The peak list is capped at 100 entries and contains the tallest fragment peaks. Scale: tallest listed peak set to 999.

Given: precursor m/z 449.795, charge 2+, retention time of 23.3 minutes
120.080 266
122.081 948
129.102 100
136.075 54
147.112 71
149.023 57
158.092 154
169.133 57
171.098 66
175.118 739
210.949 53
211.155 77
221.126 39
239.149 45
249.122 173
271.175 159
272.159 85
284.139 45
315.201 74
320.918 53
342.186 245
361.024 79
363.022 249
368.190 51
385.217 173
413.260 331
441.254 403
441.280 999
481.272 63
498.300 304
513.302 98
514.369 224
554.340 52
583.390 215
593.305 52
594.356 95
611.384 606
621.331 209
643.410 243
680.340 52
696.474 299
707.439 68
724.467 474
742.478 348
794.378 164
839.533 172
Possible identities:
1) RVEILLR [99%]
PTMs: none
Chemical formula: C40H75N13O10
Explained intensity: 55%
Source protein: Clathrin heavy chain (SS50377_14164, V6LQ88)
Neutral mass: 897.575 Da
Labelled peaks: 158.092 is y1-NH3; 175.118 is y1; 239.149 is b2-NH3; 271.175 is y2-NH3; 368.190 is b3-NH3; 385.217 is b3; 441.280 is precursor-NH3++; 481.272 is b4-NH3; 498.300 is b4; 514.369 is y4; 583.390 is a5; 594.356 is b5-NH3; 611.384 is b5; 643.410 is y5; 696.474 is a6; 707.439 is b6-NH3; 724.467 is b6; 742.478 is y6

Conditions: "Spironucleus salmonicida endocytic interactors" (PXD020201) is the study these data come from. The sample originates from Spironucleus salmonicida. Recorded for this sample: extract: native anti-HA co-immunoprecipitation eluate. Proteins were proteolysed with trypsin. For these measurements the instrument was Orbitrap Fusion Lumos.